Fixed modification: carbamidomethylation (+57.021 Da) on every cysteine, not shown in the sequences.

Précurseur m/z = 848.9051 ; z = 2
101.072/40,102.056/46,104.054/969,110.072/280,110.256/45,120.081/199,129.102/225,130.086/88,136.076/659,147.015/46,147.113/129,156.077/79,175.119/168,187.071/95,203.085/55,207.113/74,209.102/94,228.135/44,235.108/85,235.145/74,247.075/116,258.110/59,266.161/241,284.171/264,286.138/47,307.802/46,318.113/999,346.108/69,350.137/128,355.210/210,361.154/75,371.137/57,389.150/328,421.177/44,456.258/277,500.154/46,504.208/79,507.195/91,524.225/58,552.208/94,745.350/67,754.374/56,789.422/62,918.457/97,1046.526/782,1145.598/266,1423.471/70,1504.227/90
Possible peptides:
#1 ADMAYVGAEGYLTAHK: 99%
PTMs: none
Protein: Phosphate/phosphite/phosphonate ABC transporter, periplasmic binding protein (HMPREF9195_00024, A0AA87TFY4)
Protein positions: 98-113
Precursor neutral mass: 1695.796 Da
Assigned peaks: {"102.056": "immonium E", "104.054": "immonium M", "110.072": "immonium H", "129.102": "y1-H2O+", "130.086": "y1-NH3+", "136.076": "immonium Y", "147.113": "y1+", "187.071": "b2+", "203.085": "int MA", "207.113": "int AY-CO", "209.102": "int AH", "228.135": "int VGA", "235.108": "int AY", "247.075": "int DM", "258.110": "int GAE", "266.161": "y2-H2O+", "284.171": "y2+", "318.113": "b3+", "350.137": "int EGY", "355.210": "y3+", "361.154": "a4+", "371.137": "b4-H2O+", "389.150": "b4+", "456.258": "y4+", "552.208": "b5+", "789.422": "y7+", "918.457": "y8+", "1046.526": "y10+", "1145.598": "y11+"}

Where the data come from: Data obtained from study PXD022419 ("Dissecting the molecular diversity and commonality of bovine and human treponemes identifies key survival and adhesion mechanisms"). Conditions of this sample: material: cell pellet. Protein digestion was performed with trypsin. Acquisition was done on Q Exactive.